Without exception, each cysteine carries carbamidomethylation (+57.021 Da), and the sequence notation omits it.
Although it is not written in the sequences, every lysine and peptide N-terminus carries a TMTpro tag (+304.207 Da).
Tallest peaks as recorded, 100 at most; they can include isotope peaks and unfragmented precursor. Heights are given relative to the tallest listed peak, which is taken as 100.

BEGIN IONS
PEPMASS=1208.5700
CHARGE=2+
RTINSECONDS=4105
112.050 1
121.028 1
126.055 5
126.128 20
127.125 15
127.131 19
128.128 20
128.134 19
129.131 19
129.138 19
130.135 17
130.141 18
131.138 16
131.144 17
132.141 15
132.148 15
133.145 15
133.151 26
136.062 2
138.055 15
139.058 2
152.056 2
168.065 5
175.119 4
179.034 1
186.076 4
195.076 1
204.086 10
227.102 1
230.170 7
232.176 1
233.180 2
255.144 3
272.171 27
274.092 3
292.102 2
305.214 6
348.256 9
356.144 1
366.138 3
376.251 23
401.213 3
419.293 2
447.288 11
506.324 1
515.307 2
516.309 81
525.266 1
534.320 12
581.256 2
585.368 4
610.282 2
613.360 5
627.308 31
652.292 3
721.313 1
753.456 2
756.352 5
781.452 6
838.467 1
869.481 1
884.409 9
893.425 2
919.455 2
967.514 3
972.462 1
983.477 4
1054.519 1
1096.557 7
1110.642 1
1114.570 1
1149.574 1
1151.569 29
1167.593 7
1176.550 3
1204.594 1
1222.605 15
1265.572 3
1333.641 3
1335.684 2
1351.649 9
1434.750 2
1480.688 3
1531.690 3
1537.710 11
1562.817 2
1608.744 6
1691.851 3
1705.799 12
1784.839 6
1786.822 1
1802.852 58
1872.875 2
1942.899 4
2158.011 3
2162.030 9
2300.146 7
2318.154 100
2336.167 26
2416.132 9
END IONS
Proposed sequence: AAS[+79.9663]PPAGEEAPAVQEPEEPR - high, 99%
Mods: phosphorylation on S3; Molecular formula: C94[13C]7H160N25[15N]2O39P; Monoisotopic mass: 2415.1280 Da; Error: -1.1 ppm; Share of listed intensity explained: 73%; Bonds covered: 18 of 19; Protein match: Farnesyl diphosphate synthase (Rusc1, A0A8I5Y687); Protein positions: 424-443; Neutral mass: 2415.125 Da; Residues whose order the peaks leave open: P16-E17
Assignments: 126.128 reporter ion, 127.125 reporter ion, 127.131 reporter ion, 128.128 reporter ion, 128.134 reporter ion, 129.131 reporter ion, 129.138 reporter ion, 130.135 reporter ion, 130.141 reporter ion, 131.138 reporter ion, 131.144 reporter ion, 132.141 reporter ion, 132.148 reporter ion, 133.145 reporter ion, 133.151 reporter ion, 175.119 y1, 227.102 int(EP), 255.144 y2-NH3, 272.171 y2, 305.214 cleaved tag, 348.256 a1, 356.144 int(EPE), 376.251 b1, 401.213 y3, 419.293 a2, 447.288 b2, 516.309 b3-H3PO4, 525.266 int(PAVQE), 581.256 int(PPAGEE), 610.282 y5-NH3, 613.360 b4-H3PO4, 627.308 y5, 756.352 y6, 781.452 b6-H3PO4, 838.467 b7-H3PO4, 884.409 y7, 967.514 b8-H3PO4, 983.477 y8, 1054.519 y9, 1096.557 b9-H3PO4, 1151.569 y10, 1167.593 b10-H3PO4, 1204.594 y11-H2O, 1222.605 y11, 1265.572 b10, 1333.641 y12-H2O, 1335.684 b12-H3PO4, 1351.649 y12, 1434.750 b13-H3PO4, 1480.688 y13, 1537.710 y14, 1562.817 b14-H3PO4, 1608.744 y15, 1691.851 b15-H3PO4, 1705.799 y16, 1784.839 y17-H2O, 1802.852 y17, 1942.899 y19-H3PO4, 2416.132 parent

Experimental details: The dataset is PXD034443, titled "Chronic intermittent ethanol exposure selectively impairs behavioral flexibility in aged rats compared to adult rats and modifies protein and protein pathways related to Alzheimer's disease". This one is from Rattus norvegicus. Experimental condition: material: hippocampus; time: aged (70 weeks old at start); extract: phosphopeptide enrichment; tmt mix: ethanol gavage and water gavage rats; fraction: 11. Proteins were cut into peptides with trypsin. The mass spectrometer was Q Exactive HF.